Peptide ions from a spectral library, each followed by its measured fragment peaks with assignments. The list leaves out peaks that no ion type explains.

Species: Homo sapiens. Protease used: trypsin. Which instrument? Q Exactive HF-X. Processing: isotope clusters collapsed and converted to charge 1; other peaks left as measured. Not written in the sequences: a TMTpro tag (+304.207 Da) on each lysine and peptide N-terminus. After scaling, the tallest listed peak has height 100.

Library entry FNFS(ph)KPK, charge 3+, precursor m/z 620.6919
(120.081) 20.2 <imm(F)>
(305.214) 57.3 <whole tag>
(424.288) 12.8 <a(1)>
(451.320) 40.4 <y(1)>
(452.284) 32.6 <b(1)>
(525.353) 6.5 <y(4)-H3PO4²⁺>
(548.374) 100.0 <y(2)>
(566.327) 22.9 <b(2)>
(607.862) 10.5 <b(5)-H3PO4²⁺>
(655.909) 11.4 <y(6)-H3PO4²⁺>
(685.402) 9.5 <a(3)>
(713.396) 21.4 <b(3)>
(782.415) 19.3 <b(4)-H3PO4>
(980.676) 16.1 <y(3)>
(1196.766) 8.0 <y(5)-H3PO4>
Chance of being right: 99%

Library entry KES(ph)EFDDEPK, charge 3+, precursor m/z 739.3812
(305.214) 72.9 <whole tag>
(433.784) 8.8 <b(2)²⁺>
(451.321) 61.3 <y(1)>
(468.293) 16.7 <b(3)-H3PO4²⁺>
(532.817) 9.0 <b(4)-H3PO4²⁺>
(548.375) 100.0 <y(2)>
(659.406) 30.6 <y(3)-H2O>
(677.416) 11.5 <y(3)>
(721.377) 26.6 <b(7)-H3PO4²⁺>
(785.898) 14.4 <b(8)-H3PO4²⁺>
(792.446) 19.1 <y(4)>
(907.469) 14.0 <y(5)>
(1054.539) 8.8 <y(6)>
(1326.718) 31.5 <b(6)-H3PO4>
(1441.749) 15.8 <b(7)-H3PO4>
(1570.795) 13.4 <b(8)-H3PO4>
Chance of being right: 99%

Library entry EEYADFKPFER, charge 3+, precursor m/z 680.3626
(112.087) 15.5 <imm(R-NH3)>
(120.081) 29.4 <imm(F)>
(136.076) 30.6 <imm(Y)>
(158.093) 12.5 <y(1)-NH3>
(175.119) 89.0 <y(1)>
(304.161) 11.5 <y(2)>
(305.214) 41.2 <whole tag>
(434.257) 31.2 <b(1)>
(531.257) 23.9 <y(4)-NH3>
(548.284) 69.7 <y(4)>
(563.301) 33.1 <b(2)>
(726.364) 11.9 <b(3)>
(746.402) 14.8 <b(7)²⁺>
(912.427) 75.9 <b(5)>
(1127.655) 100.0 <y(6)>
Chance of being right: 99%

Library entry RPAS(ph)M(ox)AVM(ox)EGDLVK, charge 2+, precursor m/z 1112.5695
(305.214) 29.6 <whole tag>
(433.320) 7.0 <a(1)>
(451.320) 100.0 <y(1)>
(461.316) 57.8 <b(1)>
(550.389) 19.4 <y(2)>
(601.410) 6.7 <a(3)>
(663.473) 47.8 <y(3)>
(698.428) 30.1 <b(4)-H3PO4>
(835.522) 20.7 <y(5)>
(964.563) 7.3 <y(6)>
(1047.603) 10.3 <y(7)-CH4SO>
Chance of being right: 99%